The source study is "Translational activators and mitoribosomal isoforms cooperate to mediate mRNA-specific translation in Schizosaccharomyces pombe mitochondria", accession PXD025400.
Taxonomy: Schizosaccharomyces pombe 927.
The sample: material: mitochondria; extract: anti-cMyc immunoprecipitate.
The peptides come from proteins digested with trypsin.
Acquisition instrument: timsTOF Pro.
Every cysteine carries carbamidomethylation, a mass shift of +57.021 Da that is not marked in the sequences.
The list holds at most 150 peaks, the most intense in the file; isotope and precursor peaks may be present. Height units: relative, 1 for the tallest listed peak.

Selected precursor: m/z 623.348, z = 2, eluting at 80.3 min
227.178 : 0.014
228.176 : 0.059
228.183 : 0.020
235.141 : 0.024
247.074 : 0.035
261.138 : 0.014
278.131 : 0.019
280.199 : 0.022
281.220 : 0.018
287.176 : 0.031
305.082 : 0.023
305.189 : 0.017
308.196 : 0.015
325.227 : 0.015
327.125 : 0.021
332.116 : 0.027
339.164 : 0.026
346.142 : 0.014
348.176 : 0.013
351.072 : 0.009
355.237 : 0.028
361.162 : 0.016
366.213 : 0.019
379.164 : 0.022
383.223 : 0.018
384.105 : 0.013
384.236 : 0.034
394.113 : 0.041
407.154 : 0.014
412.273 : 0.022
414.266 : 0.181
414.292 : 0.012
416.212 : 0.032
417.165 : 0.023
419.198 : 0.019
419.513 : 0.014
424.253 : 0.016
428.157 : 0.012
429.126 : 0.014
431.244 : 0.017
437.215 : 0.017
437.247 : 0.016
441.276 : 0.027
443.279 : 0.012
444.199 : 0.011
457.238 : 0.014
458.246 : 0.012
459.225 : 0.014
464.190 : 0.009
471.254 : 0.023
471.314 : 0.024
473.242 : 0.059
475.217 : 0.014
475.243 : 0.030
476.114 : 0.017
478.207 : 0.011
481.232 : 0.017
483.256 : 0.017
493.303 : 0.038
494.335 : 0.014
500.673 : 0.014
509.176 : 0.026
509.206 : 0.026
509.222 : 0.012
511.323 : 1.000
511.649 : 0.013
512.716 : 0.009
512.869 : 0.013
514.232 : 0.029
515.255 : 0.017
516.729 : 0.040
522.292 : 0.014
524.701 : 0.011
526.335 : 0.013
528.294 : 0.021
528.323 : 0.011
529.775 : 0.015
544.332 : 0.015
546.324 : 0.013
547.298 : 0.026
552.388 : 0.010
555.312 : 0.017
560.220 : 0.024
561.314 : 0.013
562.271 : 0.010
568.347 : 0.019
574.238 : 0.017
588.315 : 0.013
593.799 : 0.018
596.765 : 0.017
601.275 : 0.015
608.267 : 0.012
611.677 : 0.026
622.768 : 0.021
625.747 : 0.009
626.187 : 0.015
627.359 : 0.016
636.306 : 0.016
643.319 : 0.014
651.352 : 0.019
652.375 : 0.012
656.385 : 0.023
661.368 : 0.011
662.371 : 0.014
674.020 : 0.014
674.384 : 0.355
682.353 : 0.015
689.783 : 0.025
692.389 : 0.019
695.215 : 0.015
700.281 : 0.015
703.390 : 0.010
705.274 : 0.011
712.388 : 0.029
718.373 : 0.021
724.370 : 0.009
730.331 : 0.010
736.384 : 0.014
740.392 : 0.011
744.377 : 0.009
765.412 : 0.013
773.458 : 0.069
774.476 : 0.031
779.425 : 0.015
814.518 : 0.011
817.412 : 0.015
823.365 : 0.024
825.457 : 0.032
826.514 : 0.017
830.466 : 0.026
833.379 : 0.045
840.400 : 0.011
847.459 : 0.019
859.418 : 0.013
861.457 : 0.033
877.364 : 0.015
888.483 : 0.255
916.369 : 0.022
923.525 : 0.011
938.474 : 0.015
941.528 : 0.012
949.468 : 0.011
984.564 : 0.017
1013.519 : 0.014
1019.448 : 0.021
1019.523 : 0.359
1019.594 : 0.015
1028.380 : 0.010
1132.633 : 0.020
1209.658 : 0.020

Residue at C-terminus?
Lysine, K.

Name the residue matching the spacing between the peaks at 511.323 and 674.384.
The separation is 163.061, consistent with tyrosine (Y) at residue mass 163.063.

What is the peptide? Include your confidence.
LLMDVYPPLGK
How sure: high

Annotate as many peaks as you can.
227.178 -> b2, 247.074 -> int(MD), 308.196 -> int(PPL), 346.142 -> int(MDV), 414.266 -> y4, 459.225 -> int(LMDV), 473.242 -> b4, 475.217 -> int(DVYP), 509.206 -> int(MDVY), 511.323 -> y5, 674.384 -> y6, 773.458 -> y7, 888.483 -> y8, 1019.523 -> y9

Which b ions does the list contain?
b2 and b4.